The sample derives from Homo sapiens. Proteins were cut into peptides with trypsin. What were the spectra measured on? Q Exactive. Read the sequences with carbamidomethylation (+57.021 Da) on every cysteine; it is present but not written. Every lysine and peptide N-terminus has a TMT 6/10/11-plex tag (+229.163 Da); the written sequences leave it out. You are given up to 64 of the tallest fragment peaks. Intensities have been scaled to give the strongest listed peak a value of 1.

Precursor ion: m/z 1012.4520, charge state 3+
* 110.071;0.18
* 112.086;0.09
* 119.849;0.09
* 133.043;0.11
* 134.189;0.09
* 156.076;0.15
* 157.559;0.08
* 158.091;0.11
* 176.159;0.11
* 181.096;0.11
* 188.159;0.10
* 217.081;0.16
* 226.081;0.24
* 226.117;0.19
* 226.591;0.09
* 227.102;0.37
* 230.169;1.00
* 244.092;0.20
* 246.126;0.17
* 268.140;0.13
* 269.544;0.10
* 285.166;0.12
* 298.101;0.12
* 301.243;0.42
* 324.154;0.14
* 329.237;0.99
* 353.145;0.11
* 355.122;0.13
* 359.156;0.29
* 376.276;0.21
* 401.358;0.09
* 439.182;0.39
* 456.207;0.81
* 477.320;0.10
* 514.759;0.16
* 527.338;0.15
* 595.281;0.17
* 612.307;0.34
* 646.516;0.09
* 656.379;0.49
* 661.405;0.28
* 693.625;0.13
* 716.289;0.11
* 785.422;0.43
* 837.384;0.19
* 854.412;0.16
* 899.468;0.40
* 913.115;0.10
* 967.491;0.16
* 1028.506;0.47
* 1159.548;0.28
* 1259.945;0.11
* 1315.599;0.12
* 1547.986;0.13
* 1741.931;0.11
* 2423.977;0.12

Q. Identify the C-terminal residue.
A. Asparagine (N)

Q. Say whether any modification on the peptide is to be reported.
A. Nope.

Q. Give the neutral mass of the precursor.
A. It is 3034.334 Da, since (m/z − 1.00728) × 3 gives that value.

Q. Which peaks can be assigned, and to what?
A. y3 = 359.156, y4 = 456.207, y5 = 612.307, y7 = 854.412, y8 = 967.491, b1 = 329.237, b3 = 527.338, b4 = 656.379, b5 = 785.422, b6 = 899.468, b7 = 1028.506, b8 = 1159.548, y2-H2O = 244.092, y4-NH3 = 439.182, y5-NH3 = 595.281, y7-NH3 = 837.384, b10-H2O = 1315.599, a1 = 301.243, SE internal = 217.081, PE internal = 227.102, QR internal = 285.166, PPE internal = 324.154, immonium R-NH3 = 112.086, immonium C(cam) = 133.043, intact tag = 230.169

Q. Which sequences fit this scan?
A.
1) VPTEENEMSSEADMECLNQRPPEN - 0.90

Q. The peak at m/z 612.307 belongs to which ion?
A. Ion y5 is the peak at m/z 612.307: the last 5 residues (RPPEN), charge 1+.

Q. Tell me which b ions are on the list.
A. b1, b3, b4, b5, b6, b7 and b8.

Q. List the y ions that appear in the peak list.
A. y3, y4, y5, y7 and y8.